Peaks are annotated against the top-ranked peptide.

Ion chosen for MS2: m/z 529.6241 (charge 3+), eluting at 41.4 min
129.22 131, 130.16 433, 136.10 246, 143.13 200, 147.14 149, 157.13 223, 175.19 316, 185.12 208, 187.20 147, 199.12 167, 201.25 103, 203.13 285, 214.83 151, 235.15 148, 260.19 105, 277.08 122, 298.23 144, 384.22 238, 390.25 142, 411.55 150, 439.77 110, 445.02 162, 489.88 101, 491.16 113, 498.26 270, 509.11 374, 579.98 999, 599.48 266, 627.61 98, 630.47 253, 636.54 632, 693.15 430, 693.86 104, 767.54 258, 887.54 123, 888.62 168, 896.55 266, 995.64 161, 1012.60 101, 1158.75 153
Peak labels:
* 129.22 = y(1)-H2O
* 130.16 = y(1)-NH3
* 136.10 = imm. Y
* 147.14 = y(1)
* 175.19 = a(2)
* 185.12 = b(2)-H2O
* 203.13 = b(2)
* 260.19 = y(2)
* 298.23 = b(3)-H2O
* 384.22 = y(7)^2
* 498.26 = y(9)^2
* 579.98 = y(10)^2
* 627.61 = y(11)-H2O^2
* 630.47 = y(6)
* 636.54 = y(11)^2
* 693.15 = y(12)^2
* 767.54 = y(7)
* 896.55 = y(8)
* 995.64 = y(9)
* 1158.75 = y(10)
Peptide matches:
1) TTLLYVEHANGQIK (99%)
Chemical formula: C71H115N19O22; Calculated mass: 1585.8464 Da; Intensity explained: 65%; Bond coverage: 9 of 13; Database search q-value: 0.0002; Neutral mass: 1585.850 Da; Residues whose order the peaks leave open: A9-Q12

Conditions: The sample was sourced from Methylorubrum extorquens PA1. Conditions of this sample: strain: PA1; material: bacterial cells. Protein cleavage by trypsin. Acquisition: HCD on Orbitrap Fusion. Low-resolution MS/MS; allow 0.5 m/z on fragment masses.